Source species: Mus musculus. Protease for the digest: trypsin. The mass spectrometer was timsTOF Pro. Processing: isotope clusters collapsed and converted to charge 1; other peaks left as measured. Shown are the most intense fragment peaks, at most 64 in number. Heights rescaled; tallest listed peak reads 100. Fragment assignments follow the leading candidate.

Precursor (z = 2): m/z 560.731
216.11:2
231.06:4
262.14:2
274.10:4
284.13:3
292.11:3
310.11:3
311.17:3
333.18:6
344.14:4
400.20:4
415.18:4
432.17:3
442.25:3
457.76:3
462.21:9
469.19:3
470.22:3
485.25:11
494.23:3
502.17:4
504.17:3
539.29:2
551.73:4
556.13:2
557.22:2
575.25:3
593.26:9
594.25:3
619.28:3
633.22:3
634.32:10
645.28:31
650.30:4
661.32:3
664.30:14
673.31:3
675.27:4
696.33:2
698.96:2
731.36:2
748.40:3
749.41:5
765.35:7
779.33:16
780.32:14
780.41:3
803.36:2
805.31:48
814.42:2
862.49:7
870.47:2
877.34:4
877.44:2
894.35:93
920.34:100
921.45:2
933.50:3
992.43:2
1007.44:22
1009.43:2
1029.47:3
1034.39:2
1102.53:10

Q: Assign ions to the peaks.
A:
m/z 485.25: y3 +FYR
m/z 645.28: y4 +C(cam)
m/z 805.31: y5 +C(cam)
m/z 920.34: y6 +D
m/z 551.73: prec-H2O++

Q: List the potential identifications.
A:
* SLDC(cam)C(cam)FYR	very high

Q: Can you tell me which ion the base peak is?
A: mz=920.34; ion=y6; description=the last 6 residues (DCCFYR), charge 1+